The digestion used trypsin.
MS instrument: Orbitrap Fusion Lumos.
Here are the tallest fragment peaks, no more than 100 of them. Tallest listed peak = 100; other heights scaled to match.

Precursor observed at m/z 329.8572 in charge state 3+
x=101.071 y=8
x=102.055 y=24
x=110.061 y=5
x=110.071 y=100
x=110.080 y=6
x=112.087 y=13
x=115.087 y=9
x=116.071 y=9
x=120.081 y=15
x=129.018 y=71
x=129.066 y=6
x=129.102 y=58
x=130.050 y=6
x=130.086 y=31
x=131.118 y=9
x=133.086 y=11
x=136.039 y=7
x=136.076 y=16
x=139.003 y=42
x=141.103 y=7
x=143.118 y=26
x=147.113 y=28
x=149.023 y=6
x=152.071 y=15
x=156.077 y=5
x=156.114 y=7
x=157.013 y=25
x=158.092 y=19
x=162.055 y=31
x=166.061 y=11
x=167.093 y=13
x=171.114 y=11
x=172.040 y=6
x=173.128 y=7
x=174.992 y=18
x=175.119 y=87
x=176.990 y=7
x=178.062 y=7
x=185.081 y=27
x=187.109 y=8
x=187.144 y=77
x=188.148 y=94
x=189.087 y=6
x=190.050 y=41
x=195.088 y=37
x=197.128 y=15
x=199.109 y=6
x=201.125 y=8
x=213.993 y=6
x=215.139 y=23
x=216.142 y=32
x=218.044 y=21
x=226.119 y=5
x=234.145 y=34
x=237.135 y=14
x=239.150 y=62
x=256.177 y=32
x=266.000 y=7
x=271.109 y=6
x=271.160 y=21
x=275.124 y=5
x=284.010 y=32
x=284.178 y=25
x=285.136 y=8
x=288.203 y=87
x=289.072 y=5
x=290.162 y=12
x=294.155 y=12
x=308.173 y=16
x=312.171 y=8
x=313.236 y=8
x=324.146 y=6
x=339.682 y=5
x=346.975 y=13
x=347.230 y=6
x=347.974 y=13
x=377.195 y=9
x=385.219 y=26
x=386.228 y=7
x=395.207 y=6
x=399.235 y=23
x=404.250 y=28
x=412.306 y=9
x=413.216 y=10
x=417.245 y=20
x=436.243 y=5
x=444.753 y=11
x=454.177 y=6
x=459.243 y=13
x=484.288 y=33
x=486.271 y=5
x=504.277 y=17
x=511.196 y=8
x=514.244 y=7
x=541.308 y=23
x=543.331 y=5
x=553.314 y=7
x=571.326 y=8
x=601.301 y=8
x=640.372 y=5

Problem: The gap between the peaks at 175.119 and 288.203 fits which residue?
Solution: For a gap of 113.084, the match is leucine or isoleucine (L/I), with residue mass 113.084.

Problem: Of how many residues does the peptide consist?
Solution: Peptide length = 8 residues.

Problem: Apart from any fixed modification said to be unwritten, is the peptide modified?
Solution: No modification to report.

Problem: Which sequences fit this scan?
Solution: {"VRLDSELR": 0.99}

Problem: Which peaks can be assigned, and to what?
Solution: 102.055 immonium E, 112.087 immonium R-NH3, 120.081 b(2)-NH3++, 158.092 y(1)-NH3, 175.119 y(1), 239.150 b(2)-NH3, 256.177 b(2), 288.203 y(2), 385.219 internal RLD, 399.235 y(3)-H2O, 417.245 y(3), 444.753 y(7)++, 484.288 b(4), 486.271 y(4)-H2O, 504.277 y(4), 553.314 b(5)-H2O

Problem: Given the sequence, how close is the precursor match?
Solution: We calculate m/z 329.8576, so the error is -1.1 ppm.

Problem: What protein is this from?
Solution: Keratin, type II cytoskeletal 73 (KRT73, Q86Y46), residues 202 to 209 (not unique: other genes encoding it, 3).

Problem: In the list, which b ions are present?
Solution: b2 and b4.